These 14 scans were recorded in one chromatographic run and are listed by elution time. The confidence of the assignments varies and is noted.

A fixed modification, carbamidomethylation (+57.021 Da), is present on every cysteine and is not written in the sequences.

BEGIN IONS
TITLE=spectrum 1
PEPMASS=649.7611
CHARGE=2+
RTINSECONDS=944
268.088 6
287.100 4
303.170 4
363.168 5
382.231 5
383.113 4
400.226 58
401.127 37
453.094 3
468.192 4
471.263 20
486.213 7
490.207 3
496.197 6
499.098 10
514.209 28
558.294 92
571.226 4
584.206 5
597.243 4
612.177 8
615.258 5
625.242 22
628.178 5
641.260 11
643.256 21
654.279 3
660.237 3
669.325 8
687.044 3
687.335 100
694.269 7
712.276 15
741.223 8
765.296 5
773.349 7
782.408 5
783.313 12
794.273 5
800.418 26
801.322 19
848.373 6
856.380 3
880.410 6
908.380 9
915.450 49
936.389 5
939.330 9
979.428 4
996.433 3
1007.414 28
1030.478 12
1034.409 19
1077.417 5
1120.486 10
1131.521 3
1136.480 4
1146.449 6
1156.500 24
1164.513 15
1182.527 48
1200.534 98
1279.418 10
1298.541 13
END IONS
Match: S[Phospho]TDDLESAPAGR
Confidence in the match: 0.90
Could also be: ST[Phospho]DDLESAPAGR (0.10)
Explained peaks (first sequence):
mz,ion
303.170,y3
400.226,y4
401.127,b4-H3PO4
471.263,y5
499.098,b4
514.209,b5-H3PO4
558.294,y6
612.177,b5
643.256,b6-H3PO4
669.325,y7-H2O
687.335,y7
741.223,b6
782.408,y8-H2O
800.418,y8
801.322,b8-H3PO4
915.450,y9
1030.478,y10
1131.521,y11

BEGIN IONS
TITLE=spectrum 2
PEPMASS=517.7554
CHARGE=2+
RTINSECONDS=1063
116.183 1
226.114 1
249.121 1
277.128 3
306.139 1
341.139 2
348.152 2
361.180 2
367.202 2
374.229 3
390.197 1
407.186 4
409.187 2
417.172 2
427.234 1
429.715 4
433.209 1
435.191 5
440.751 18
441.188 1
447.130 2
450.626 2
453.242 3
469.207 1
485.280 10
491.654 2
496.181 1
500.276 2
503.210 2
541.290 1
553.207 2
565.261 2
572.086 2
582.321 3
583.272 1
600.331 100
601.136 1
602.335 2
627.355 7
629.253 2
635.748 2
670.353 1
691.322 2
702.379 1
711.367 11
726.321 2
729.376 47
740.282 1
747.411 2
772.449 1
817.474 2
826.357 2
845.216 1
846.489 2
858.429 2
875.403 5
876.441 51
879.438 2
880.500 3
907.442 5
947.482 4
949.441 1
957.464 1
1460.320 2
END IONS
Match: SAFEPENLK
Confidence in the match: 0.95
Explained peaks:
mz,ion
306.139,b3
348.152,int AFE
417.172,b4-H2O
429.715,y7-H2O²⁺
435.191,b4
503.210,int FEPE
582.321,y5-H2O
600.331,y5
711.367,y6-H2O
729.376,y6
858.429,y7-H2O
876.441,y7
947.482,y8

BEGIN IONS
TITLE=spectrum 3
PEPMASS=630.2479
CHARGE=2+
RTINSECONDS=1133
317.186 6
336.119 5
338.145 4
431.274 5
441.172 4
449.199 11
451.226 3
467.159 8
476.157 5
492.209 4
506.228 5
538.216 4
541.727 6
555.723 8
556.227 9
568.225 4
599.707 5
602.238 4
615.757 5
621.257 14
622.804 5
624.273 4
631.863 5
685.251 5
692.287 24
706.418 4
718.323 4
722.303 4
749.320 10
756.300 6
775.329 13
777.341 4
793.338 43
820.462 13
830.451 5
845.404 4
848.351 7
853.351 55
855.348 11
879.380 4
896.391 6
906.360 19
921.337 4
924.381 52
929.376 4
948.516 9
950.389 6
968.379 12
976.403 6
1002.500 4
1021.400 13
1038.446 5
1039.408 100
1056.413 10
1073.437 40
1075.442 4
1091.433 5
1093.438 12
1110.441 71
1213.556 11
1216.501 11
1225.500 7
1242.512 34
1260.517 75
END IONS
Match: ADPAHEATMDAM
Confidence in the match: 0.99
Explained peaks:
mz,ion
336.119,y3
338.145,int AHE
467.159,y4
492.209,b5
506.228,int PAHEA
555.723,b11²⁺
556.227,b11²⁺+i
621.257,b6
692.287,b7
775.329,b8-H2O
793.338,b8
896.391,a9
906.360,b9-H2O
924.381,b9
1021.400,b10-H2O
1039.408,b10
1073.437,y10
1110.441,b11

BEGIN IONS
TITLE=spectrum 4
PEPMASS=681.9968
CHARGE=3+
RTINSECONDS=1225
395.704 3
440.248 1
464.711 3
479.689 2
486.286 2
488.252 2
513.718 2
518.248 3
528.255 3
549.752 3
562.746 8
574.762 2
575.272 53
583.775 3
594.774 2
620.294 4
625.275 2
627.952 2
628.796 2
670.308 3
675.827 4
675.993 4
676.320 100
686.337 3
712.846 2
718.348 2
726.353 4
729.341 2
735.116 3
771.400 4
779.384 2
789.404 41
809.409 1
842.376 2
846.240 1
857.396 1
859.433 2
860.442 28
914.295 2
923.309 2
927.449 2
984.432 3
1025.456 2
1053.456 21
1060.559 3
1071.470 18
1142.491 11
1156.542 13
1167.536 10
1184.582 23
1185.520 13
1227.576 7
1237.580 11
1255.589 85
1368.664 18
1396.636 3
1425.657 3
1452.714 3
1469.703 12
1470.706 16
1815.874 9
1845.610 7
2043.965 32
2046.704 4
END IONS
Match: LDASTHSQSGSLAITGEVDR
Confidence in the match: 0.90
Explained peaks:
mz,ion
518.248,y4
575.272,y5
583.775,b12-H2O²⁺
675.827,b14-H2O²⁺
675.993,p-H2O³⁺
676.320,y6
726.353,b15-H2O²⁺
771.400,y7-H2O
789.404,y7
860.442,y8
984.432,b10
1053.456,b11-H2O
1060.559,y10
1071.470,b11
1167.536,b12-NH3
1237.580,b13-H2O
1255.589,b13
1368.664,b14
1469.703,b15
1470.706,b15+i
1815.874,y18

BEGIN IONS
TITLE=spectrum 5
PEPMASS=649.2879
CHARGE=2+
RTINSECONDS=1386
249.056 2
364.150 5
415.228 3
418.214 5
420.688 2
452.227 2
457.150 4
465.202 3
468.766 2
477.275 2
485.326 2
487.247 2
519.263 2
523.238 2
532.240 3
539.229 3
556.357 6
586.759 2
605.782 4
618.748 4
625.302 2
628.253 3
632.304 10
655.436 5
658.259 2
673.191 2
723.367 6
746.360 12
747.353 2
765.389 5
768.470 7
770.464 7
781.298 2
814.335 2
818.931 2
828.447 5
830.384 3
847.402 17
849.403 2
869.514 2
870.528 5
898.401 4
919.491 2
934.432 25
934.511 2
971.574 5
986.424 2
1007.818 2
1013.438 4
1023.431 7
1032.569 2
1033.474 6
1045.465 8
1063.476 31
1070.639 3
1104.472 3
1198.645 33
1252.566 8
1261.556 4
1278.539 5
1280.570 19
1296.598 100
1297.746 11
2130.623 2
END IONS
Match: SFESTNDVWGR
Confidence in the match: 0.99
Explained peaks:
mz,ion
364.150,b3
418.214,y3
523.238,y9-H2O²⁺
532.240,y9²⁺
605.782,y10²⁺
632.304,y5
746.360,y6
781.298,b7
830.384,y7-NH3
847.402,y7
934.432,y8
1045.465,y9-H2O
1063.476,y9

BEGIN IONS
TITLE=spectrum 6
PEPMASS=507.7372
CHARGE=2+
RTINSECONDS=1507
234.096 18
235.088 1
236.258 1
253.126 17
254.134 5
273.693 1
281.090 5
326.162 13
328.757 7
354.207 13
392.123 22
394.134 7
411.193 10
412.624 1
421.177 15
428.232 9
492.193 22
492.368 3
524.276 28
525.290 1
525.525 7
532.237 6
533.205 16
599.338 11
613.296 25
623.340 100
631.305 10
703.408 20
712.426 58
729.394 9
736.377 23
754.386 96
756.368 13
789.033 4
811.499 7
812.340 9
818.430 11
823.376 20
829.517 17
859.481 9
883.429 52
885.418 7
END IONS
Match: MEMVISAPH
Confidence in the match: 0.99
Explained peaks:
mz,ion
253.126,y2
392.123,b3
411.193,y4
524.276,y5
623.340,y6
736.377,y7-H2O
754.386,y7
883.429,y8

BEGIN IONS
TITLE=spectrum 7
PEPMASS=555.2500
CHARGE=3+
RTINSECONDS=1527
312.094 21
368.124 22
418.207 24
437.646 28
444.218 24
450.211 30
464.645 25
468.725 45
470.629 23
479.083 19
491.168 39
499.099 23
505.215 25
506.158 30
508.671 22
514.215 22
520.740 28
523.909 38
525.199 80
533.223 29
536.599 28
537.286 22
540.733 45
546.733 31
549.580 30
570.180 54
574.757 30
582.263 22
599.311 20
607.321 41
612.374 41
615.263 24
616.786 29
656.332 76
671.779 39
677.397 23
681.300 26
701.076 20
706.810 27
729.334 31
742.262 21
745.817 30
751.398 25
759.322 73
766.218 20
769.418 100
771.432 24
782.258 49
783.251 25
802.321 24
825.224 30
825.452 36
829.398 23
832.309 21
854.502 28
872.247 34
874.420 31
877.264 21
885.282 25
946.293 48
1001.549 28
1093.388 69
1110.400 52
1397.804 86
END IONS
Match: RLEAEGILPDPDASK plus an iron(III) ion in place of three protons (+52.911 Da), site not determined
Confidence in the match: 0.40
Could also be: something else (0.60)
Explained peaks:
mz,ion
533.223,y10²⁺
549.580,p-NH3³⁺
570.180,y5
599.311,b5
656.332,b6
671.779,b12-NH3²⁺
706.810,b13-H2O²⁺
745.817,y14-NH3²⁺
751.398,b7-H2O
759.322,b14²⁺
769.418,b7
782.258,y7

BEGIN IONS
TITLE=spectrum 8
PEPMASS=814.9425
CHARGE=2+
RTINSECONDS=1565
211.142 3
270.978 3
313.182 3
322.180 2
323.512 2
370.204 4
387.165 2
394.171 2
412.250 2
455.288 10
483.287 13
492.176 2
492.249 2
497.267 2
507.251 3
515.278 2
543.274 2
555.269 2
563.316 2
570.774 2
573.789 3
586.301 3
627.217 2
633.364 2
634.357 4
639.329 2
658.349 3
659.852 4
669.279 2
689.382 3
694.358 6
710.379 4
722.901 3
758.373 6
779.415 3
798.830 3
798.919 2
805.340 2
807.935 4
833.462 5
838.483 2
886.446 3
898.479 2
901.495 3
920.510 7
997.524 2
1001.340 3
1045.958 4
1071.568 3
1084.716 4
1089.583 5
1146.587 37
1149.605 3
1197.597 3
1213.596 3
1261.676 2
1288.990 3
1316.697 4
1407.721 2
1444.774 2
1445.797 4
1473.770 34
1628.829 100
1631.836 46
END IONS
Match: AIGAGLPESTVATTVNK
Confidence in the match: 0.99
Explained peaks:
mz,ion
313.182,b4
370.204,b5
483.287,b6
573.789,y11²⁺
633.364,y6
694.358,y14²⁺
779.415,y16²⁺
833.462,y8
920.510,y9
1146.587,y11
1316.697,y13
1444.774,y15

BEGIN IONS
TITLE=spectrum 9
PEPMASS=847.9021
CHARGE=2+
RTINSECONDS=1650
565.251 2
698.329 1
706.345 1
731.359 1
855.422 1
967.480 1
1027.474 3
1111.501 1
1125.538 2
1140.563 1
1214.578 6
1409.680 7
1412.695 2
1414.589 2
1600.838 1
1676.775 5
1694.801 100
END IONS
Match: NTTHTIGDVYGFVDR
Confidence in the match: 0.60
Could also be: something else (0.40)
Explained peaks:
mz,ion
731.359,y13-H2O²⁺
855.422,y7
1027.474,y9
1140.563,y10

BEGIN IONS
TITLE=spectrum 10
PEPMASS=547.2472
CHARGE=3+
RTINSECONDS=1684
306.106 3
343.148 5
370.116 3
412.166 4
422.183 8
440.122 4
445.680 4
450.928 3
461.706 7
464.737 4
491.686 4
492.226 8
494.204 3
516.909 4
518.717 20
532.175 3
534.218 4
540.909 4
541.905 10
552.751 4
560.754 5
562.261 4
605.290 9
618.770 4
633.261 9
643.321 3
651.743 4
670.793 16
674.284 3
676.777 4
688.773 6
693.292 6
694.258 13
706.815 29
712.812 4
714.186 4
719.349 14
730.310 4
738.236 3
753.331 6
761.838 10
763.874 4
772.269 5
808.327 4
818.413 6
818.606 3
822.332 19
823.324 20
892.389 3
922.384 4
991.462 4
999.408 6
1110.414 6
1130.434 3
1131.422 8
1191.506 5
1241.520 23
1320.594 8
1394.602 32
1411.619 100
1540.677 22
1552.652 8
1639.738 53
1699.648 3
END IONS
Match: VEAVLEQVNIACNK, carrying an iron(III) ion in place of three protons (+52.911 Da) at an undetermined site
Confidence in the match: 0.90
Explained peaks:
mz,ion
492.226,y4
670.793,y11²⁺
694.258,b6
719.349,y6
761.838,y13-H2O²⁺
818.413,y7
822.332,b7
1110.414,y9-H2O
1241.520,y10
1394.602,y12-NH3
1411.619,y12
1540.677,y13
1639.738,p

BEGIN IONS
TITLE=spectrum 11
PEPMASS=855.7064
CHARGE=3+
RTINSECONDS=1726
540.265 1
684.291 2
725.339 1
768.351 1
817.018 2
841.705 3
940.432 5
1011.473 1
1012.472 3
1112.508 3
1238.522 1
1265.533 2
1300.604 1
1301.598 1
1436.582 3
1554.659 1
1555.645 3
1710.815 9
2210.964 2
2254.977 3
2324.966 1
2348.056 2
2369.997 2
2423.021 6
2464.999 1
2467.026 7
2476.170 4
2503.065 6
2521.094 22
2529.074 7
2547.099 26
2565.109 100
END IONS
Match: VPDPSTLTSNTVTSTANTDAASYAK + an iron(III) ion in place of three protons (+52.911 Da) (site open)
Confidence in the match: 0.40
Could also be: something else (0.60)
Explained peaks:
mz,ion
725.339,y7
940.432,y9
1011.473,y10
1112.508,y11
1265.533,b12
1300.604,y13
1301.598,y13+i
1436.582,b14-NH3
1554.659,b15
2565.109,p

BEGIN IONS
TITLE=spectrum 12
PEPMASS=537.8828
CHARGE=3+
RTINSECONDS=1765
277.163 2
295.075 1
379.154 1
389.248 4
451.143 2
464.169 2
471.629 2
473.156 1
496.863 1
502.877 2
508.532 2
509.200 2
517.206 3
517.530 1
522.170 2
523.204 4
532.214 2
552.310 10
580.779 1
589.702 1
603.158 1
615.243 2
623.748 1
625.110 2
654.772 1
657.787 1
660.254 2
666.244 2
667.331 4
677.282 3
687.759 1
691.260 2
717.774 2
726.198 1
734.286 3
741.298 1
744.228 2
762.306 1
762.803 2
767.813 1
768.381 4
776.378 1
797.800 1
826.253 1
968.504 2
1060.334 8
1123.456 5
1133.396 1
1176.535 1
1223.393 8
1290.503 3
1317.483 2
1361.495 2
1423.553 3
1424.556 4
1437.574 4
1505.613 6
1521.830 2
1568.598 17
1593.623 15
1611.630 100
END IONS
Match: SGDETTSLTDYITR and an iron(III) ion in place of three protons (+52.911 Da), position not fixed by the fragments
Confidence in the match: 0.90
Explained peaks:
mz,ion
389.248,y3
532.214,p-NH3³⁺
552.310,y4
667.331,y5
734.286,y12²⁺
762.803,y13²⁺
768.381,y6
826.253,b8-H2O
968.504,y8
1060.334,b10
1223.393,b11
1611.630,p

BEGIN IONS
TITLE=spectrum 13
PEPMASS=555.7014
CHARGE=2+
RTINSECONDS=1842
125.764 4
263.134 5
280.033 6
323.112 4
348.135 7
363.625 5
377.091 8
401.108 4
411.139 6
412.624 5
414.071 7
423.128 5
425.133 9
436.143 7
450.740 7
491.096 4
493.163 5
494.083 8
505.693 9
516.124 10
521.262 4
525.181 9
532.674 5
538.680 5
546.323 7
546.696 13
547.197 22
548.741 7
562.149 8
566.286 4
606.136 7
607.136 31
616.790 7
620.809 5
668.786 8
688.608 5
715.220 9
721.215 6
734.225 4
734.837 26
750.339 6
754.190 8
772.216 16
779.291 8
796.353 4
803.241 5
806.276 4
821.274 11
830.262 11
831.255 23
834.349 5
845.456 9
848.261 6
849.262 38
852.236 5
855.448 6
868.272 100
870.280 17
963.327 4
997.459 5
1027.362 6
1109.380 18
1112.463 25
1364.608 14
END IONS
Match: EIPPEDNPF + an iron(III) ion in place of three protons (+52.911 Da) (site open)
Confidence in the match: 0.90
Explained peaks:
mz,ion
263.134,y2
546.696,p-H2O²⁺
547.197,p-NH3²⁺
566.286,b5
606.136,int PPED[Cation:Fe]N
734.225,b6
754.190,y6-NH3
830.262,b7-H2O
848.261,b7
868.272,y7

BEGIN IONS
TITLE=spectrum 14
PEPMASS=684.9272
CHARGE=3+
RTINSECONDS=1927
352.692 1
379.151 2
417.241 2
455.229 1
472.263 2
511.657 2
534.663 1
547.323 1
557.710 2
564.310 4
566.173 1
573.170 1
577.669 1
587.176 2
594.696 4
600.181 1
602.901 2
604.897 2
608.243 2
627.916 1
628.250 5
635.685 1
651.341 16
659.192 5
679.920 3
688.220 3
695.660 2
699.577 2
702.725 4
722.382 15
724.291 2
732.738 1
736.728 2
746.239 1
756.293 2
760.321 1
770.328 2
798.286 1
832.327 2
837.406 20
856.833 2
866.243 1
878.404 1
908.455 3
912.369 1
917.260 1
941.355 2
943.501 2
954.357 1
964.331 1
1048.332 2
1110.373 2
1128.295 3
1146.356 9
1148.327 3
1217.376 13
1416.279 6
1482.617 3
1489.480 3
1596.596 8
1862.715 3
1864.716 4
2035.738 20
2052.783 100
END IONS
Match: GDGNIDFSGDNADASFLER and an iron(III) ion in place of three protons (+52.911 Da), position not fixed by the fragments
Confidence in the match: 0.40
Could also be: something else (0.60)
Explained peaks:
mz,ion
352.692,y6-H2O²⁺
417.241,y3
564.310,y4
651.341,y5
722.382,y6
837.406,y7
908.455,y8
912.369,y16²⁺
1128.295,b11-NH3
1489.480,b15
1596.596,y14
1862.715,y17-H2O
2052.783,p

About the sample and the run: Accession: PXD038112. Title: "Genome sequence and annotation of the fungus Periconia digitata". The material is from Periconia digitata. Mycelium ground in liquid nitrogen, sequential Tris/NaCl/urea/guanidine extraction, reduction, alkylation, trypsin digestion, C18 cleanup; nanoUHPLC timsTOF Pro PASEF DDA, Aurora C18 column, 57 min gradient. The sample: strain: Y3 (CNCM I-4278); material: mycelium. The proteins were cleaved with trypsin. Instrument = timsTOF Pro.